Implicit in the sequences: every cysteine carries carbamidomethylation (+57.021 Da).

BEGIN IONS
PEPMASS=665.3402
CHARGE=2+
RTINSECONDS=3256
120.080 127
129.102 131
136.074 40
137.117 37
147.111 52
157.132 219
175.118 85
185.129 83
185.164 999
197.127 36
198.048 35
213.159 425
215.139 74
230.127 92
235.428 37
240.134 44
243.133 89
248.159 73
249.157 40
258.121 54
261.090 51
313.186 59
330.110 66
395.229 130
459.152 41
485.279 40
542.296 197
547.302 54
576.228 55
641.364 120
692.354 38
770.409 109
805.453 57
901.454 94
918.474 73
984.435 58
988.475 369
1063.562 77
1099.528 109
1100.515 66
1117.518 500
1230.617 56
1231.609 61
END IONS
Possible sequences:
- VLESMEVFFTK, almost certain, 99%
Modified residues: none
Molecular formula: C62H96N12O18S
Calculated monoisotopic mass: 1328.6686 Da
Precursor error: -2.1 ppm
Explained intensity: 72%
Cleavages seen: 10 of 10
Source protein: Centromere/kinetochore protein zw10 homolog (czw-1, Q19642)
Organism: Caenorhabditis elegans
Measured neutral mass: 1328.666 Da
Annotation: 120.080 F immonium; 129.102 y1-H2O; 147.111 y1; 185.164 a2; 213.159 b2; 215.139 int. LE-CO; 243.133 int. LE; 248.159 y2; 261.090 int. ME; 395.229 y3; 542.296 y4; 641.364 y5; 770.409 y6; 901.454 y7; 988.475 y8; 1099.528 y9-H2O; 1100.515 y9-NH3; 1117.518 y9; 1230.617 y10

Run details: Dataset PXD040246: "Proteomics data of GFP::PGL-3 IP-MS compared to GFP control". Sampled organism(s): Caenorhabditis elegans. Sample conditions: material: embryos; treatment: heat stress (26 °C); extract: GFP-Trap immunoprecipitation. Protein cleavage by trypsin. Acquired on Orbitrap Exploris 480 with HCD.